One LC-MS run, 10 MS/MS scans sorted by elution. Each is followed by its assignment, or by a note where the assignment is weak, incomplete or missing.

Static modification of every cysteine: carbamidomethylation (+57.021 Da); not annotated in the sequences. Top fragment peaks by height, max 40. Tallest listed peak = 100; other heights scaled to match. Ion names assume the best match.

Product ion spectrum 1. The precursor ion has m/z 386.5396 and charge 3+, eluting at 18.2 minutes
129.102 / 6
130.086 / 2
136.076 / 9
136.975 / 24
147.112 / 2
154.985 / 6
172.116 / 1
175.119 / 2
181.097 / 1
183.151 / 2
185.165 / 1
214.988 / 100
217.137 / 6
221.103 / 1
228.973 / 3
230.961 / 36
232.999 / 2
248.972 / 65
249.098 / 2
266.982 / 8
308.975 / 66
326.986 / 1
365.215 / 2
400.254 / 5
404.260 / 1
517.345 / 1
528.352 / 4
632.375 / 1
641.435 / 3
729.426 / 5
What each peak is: 136.076 -> immonium Y | 175.119 -> y1 | 365.215 -> y6^2 | 404.260 -> y3 | 517.345 -> y4 | 632.375 -> y5 | 729.426 -> y6
Sequence: YQHPDLTKR [90%]

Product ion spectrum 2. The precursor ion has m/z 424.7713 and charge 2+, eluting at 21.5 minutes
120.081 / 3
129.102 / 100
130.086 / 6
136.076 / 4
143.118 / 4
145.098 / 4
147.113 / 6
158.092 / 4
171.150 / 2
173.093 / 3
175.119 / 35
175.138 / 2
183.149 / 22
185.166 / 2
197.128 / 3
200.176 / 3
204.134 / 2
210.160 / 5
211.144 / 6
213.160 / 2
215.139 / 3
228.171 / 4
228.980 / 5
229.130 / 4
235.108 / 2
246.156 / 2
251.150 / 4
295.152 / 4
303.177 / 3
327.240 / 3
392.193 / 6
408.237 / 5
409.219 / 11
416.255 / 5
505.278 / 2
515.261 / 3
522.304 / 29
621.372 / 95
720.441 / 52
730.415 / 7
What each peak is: 136.076 -> immonium Y | 158.092 -> y1-NH3 | 175.119 -> y1 | 185.166 -> VL-CO internal | 200.176 -> a2 | 210.160 -> b2-H2O | 211.144 -> b2-NH3 | 213.160 -> VL internal | 228.171 -> b2 | 229.130 -> y2-NH3 | 235.108 -> YA internal | 246.156 -> y2 | 327.240 -> b3 | 392.193 -> y3-NH3 | 409.219 -> y3 | 416.255 -> precursor-NH3^2 | 505.278 -> y4-NH3 | 522.304 -> y4 | 621.372 -> y5 | 720.441 -> y6
Sequence: KVVLYAR [99%]

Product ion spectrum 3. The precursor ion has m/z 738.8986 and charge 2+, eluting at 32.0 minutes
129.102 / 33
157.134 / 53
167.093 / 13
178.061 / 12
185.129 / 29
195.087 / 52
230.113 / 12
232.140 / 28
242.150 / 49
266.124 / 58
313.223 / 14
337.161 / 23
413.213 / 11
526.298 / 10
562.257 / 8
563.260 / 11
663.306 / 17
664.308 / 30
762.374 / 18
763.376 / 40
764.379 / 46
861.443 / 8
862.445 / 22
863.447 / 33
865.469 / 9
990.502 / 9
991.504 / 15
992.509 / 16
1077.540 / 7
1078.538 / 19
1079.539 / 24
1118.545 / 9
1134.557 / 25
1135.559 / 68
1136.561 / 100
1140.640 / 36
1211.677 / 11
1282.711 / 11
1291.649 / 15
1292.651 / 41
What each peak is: 129.102 -> y1-H2O | 167.093 -> a2 | 195.087 -> b2 | 266.124 -> b3 | 337.161 -> b4 | 413.213 -> y3 | 526.298 -> y4 | 1140.640 -> y10 | 1211.677 -> y11 | 1282.711 -> y12
Sequence: GHAAPALYAVLHEK [90%]
Probably co-isolated: AIGVGSQVVTSQDGR (2+, m/z 737.39): 185.129 -> b2 | 232.140 -> y2 | 242.150 -> b3 | 562.257 -> y5 | 663.306 -> y6 | 762.374 -> y7 | 861.443 -> y8

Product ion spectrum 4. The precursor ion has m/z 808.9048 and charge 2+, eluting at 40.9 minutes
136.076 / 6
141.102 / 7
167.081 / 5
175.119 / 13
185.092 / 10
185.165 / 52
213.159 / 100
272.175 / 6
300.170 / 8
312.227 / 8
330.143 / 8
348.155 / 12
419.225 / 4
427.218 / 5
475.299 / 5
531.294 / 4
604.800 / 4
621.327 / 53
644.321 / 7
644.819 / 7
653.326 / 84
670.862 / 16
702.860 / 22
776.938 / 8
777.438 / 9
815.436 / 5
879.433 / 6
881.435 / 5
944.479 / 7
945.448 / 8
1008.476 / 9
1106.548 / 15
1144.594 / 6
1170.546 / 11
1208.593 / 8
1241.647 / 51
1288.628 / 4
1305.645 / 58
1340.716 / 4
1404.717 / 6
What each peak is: 272.175 -> a2 | 300.170 -> b2 | 531.294 -> y5
Sequence: IWIEDDEGKPVMGK [60%]; alternatively VYGLRVEDFYEAR [5%]

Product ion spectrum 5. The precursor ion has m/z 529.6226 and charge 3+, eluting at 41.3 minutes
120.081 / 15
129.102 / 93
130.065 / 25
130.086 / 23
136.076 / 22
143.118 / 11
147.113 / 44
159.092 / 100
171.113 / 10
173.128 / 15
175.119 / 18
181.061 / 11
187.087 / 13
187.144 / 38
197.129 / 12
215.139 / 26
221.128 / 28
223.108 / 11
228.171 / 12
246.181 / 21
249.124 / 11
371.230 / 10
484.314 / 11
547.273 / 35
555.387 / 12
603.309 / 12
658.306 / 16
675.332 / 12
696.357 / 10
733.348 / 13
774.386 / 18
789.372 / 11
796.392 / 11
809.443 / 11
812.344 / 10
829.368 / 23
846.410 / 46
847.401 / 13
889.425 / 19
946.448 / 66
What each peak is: 129.102 -> y1-H2O | 130.086 -> y1-NH3 | 147.113 -> y1 | 159.092 -> immonium W | 228.171 -> b2 | 246.181 -> y2 | 547.273 -> y5 | 555.387 -> b5 | 658.306 -> y6-NH3 | 675.332 -> y6 | 789.372 -> y7 | 829.368 -> y8-NH3
Sequence: VKLTLWGNQGDEVK [99%]

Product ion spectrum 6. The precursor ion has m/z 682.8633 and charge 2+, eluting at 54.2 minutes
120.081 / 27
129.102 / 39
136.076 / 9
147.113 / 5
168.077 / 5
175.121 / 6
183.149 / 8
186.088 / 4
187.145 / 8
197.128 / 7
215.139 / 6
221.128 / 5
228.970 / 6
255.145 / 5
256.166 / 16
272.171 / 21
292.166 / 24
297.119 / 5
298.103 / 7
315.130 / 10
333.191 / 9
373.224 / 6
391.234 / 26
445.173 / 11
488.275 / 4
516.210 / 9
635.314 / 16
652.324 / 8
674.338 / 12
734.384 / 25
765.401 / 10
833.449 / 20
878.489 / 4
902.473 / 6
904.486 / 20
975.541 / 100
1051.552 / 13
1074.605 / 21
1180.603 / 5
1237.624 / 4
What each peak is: 120.081 -> immonium F | 129.102 -> y1-H2O | 147.113 -> y1 | 187.145 -> a2 | 197.128 -> b2-H2O | 215.139 -> b2 | 333.191 -> y2 | 674.338 -> precursor-NH3^2 | 902.473 -> y7
Sequence: LTTFNNELVWK [90%]
Probably co-isolated: QGEFAVVSFEPR (2+, m/z 683.35): 175.121 -> y1 | 186.088 -> b2 | 272.171 -> y2 | 315.130 -> b3 | 635.314 -> y5 | 734.384 -> y6 | 833.449 -> y7 | 904.486 -> y8 | 1051.552 -> y9 | 1180.603 -> y10 | 1237.624 -> y11

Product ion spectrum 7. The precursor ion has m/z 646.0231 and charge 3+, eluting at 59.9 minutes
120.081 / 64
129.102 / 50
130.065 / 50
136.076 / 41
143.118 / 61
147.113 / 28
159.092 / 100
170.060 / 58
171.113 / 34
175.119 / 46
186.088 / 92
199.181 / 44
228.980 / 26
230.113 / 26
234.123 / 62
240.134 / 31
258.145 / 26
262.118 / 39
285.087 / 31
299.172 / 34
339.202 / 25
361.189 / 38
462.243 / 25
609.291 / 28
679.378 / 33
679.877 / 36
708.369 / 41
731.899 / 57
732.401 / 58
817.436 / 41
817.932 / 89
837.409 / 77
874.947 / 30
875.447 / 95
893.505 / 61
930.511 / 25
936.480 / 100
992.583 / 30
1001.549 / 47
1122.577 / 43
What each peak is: 120.081 -> immonium F | 175.119 -> y1 | 234.123 -> a2 | 262.118 -> b2 | 361.189 -> b3 | 731.899 -> y14^2 | 732.401 -> y14^2+i | 930.511 -> y8 | 1001.549 -> y9
Sequence: NFVLPGGHLASSFLHLAR [90%]

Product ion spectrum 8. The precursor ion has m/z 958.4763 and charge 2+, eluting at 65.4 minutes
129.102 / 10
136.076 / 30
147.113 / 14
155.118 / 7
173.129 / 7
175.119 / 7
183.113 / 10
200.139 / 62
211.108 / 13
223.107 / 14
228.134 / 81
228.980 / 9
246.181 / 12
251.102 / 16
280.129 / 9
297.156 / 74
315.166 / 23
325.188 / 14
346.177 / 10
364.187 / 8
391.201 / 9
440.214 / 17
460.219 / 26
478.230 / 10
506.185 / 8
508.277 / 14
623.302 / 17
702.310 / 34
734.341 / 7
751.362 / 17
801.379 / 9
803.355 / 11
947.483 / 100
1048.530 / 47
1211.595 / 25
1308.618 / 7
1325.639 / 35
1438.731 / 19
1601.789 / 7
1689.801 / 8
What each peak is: 129.102 -> y1-H2O | 136.076 -> immonium Y | 147.113 -> y1 | 200.139 -> a2 | 211.108 -> b2-NH3 | 223.107 -> SY-CO internal | 228.134 -> b2 | 246.181 -> y2 | 251.102 -> SY internal | 297.156 -> b3-H2O | 315.166 -> b3 | 325.188 -> PVQ internal | 346.177 -> LSY-H2O internal | 364.187 -> LSY internal | 440.214 -> PVQD internal | 460.219 -> b4-H2O | 478.230 -> b4 | 506.185 -> QDFD internal | 508.277 -> y4 | 623.302 -> y5 | 702.310 -> PVQDFD internal | 734.341 -> y6-NH3 | 751.362 -> y6 | 947.483 -> y8 | 1048.530 -> y9 | 1211.595 -> y10 | 1308.618 -> y11-NH3 | 1325.639 -> y11 | 1438.731 -> y12 | 1601.789 -> y13
Sequence: NLSYLNYTPVQDFDVK [99%]

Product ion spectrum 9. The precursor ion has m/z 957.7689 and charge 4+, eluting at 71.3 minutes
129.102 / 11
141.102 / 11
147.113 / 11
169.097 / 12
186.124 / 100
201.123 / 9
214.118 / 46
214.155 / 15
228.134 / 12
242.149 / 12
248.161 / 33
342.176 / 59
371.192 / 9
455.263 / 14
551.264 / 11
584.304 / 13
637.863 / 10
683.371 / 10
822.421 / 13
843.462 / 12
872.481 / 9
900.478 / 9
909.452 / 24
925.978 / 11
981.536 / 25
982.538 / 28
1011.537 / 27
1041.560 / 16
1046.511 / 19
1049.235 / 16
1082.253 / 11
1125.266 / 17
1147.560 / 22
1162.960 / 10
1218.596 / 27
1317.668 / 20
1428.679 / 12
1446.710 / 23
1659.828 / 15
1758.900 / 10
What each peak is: 129.102 -> y1-H2O | 147.113 -> y1 | 186.124 -> a2 | 214.118 -> b2 | 214.155 -> QI-CO internal | 228.134 -> VQ internal | 242.149 -> QI internal | 248.161 -> y2 | 342.176 -> b3 | 371.192 -> QIE internal | 455.263 -> b4 | 551.264 -> y5 | 584.304 -> b5 | 683.371 -> b6 | 822.421 -> y8 | 872.481 -> y33^4 | 909.452 -> y9 | 981.536 -> b9 | 982.538 -> b9+i | 1011.537 -> y29^3 | 1041.560 -> y20^2 | 1046.511 -> y10 | 1049.235 -> y30^3 | 1082.253 -> y31^3 | 1125.266 -> y32^3 | 1147.560 -> y11 | 1162.960 -> y33^3 | 1218.596 -> y12 | 1317.668 -> y13 | 1428.679 -> y14-H2O | 1446.710 -> y14 | 1659.828 -> y16 | 1758.900 -> y17
Sequence: NVQIEVLGQIGRPINDPLIVNVEVATHSGTITSDTK [99%]

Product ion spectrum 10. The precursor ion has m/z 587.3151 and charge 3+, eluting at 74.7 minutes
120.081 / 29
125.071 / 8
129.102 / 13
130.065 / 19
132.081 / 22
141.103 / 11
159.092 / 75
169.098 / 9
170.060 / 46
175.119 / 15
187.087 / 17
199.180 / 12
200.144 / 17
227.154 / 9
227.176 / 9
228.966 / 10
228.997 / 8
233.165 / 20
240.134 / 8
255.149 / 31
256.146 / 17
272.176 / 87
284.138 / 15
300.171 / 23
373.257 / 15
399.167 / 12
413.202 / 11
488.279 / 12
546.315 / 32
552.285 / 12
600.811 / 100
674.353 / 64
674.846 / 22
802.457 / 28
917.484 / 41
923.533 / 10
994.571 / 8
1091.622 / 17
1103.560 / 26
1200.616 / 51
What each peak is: 120.081 -> immonium F | 159.092 -> immonium W | 175.119 -> y1 | 199.180 -> II-CO internal | 227.176 -> II internal | 256.146 -> PW-CO internal | 272.176 -> a2 | 284.138 -> PW internal | 300.171 -> b2 | 373.257 -> y3 | 399.167 -> PWD internal | 488.279 -> y4 | 552.285 -> y8^2 | 600.811 -> y9^2 | 802.457 -> y6 | 917.484 -> y7 | 1103.560 -> y8 | 1200.616 -> y9
Sequence: WIIFPWDKWDVVR [99%]

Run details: Digestion was done with trypsin. Mass spectrometer: Orbitrap Exploris 480. Fragmentation method: HCD.